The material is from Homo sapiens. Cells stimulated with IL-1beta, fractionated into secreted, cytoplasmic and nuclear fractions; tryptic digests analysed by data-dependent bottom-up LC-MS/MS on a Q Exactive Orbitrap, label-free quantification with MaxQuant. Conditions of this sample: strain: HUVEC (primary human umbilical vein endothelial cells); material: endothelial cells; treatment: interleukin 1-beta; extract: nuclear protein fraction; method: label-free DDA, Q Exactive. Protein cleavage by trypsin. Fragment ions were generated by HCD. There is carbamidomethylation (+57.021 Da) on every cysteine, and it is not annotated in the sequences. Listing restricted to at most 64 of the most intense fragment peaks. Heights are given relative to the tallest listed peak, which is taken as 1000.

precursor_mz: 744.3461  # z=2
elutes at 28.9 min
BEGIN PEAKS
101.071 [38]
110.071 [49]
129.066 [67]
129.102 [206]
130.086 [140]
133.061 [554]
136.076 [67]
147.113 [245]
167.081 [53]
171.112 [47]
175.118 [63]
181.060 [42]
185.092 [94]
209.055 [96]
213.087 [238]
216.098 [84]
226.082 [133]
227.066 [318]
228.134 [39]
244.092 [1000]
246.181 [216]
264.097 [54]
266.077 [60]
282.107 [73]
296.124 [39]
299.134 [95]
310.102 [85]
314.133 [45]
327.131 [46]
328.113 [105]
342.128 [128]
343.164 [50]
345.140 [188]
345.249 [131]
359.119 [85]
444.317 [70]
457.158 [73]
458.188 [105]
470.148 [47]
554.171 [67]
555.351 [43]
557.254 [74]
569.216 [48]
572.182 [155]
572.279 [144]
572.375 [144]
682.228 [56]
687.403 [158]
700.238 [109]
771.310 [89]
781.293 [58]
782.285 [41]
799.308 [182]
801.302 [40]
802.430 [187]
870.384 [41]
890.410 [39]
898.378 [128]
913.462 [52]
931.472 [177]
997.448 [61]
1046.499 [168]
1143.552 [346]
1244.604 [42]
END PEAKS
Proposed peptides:
* DQTPDEN[Deamidated]DQVVVK (very strong)
Monoisotopic mass: 1486.6787 Da
Error: -0.7 ppm
Intensity explained: 69%
Annotated peaks: 101.071 -> imm(Q), 129.102 -> y1-H2O, 130.086 -> y1-NH3, 147.113 -> y1, 185.092 -> int PD-CO, 213.087 -> int PD, 216.098 -> a2, 226.082 -> b2-H2O, 227.066 -> b2-NH3, 228.134 -> int QV, 244.092 -> b2, 246.181 -> y2, 296.124 -> int TPD-H2O, 314.133 -> int TPD, 327.131 -> b3-H2O, 328.113 -> b3-NH3, 342.128 -> int PDE, 345.140 -> b3, 345.249 -> y3, 359.119 -> int N[Deamidated]DQ, 444.317 -> y4, 457.158 -> int PDEN[Deamidated], 458.188 -> int N[Deamidated]DQV, 555.351 -> y5-NH3, 572.182 -> int PDEN[Deamidated]D, 572.279 -> y10(2+), 572.375 -> y5, 687.403 -> y6, 700.238 -> int PDEN[Deamidated]DQ, 802.430 -> y7, 913.462 -> y8-H2O, 931.472 -> y8, 1046.499 -> y9, 1143.552 -> y10, 1244.604 -> y11